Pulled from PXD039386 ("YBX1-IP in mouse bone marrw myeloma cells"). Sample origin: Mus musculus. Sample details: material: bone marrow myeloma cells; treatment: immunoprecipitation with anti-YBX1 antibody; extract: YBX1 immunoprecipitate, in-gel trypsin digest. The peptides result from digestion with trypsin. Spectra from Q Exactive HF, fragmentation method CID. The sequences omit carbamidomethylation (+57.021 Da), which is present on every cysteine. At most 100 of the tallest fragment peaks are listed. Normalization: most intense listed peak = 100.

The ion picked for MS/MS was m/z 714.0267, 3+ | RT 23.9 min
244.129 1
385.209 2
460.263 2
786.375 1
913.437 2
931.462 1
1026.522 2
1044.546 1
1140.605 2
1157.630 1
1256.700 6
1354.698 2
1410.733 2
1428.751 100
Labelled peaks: none
First choice: unassigned
Precursor neutral mass: 2139.058 Da